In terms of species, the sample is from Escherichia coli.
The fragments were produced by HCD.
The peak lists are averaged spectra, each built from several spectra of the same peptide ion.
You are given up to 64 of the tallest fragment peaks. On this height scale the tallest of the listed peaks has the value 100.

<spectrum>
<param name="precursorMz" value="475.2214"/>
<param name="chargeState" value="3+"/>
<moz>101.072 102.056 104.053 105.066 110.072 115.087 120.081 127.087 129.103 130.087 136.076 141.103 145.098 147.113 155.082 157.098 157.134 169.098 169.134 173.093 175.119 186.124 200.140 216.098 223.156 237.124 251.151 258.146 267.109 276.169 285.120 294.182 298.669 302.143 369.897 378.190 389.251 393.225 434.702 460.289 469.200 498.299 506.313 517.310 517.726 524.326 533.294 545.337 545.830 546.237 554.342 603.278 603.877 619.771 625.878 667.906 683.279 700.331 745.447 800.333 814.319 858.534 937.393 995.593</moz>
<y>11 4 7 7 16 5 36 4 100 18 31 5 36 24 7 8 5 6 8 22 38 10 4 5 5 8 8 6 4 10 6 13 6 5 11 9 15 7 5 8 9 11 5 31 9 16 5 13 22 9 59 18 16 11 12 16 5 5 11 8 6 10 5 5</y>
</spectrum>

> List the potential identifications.
GKFGPHEDMMFK, probability 0.99

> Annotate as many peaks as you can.
147.113,y(1) +K
294.182,y(2) +F
800.333,y(6)
937.393,y(7) +H
469.200,y(7)^2+
517.726,y(8)^2+ +P
546.237,y(9)^2+ +G
619.771,y(10)^2+ +F
186.124,b(2) +GK
434.702,b(8)^2+
129.103,y(1)-18
130.087,y(1)-17
276.169,y(2)-18
169.098,b(2)-17
102.056,Imm-E
104.053,Imm-M
110.072,Imm-H
120.081,Imm-F

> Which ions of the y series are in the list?
y1, y2, y6, y7, y8, y9 and y10.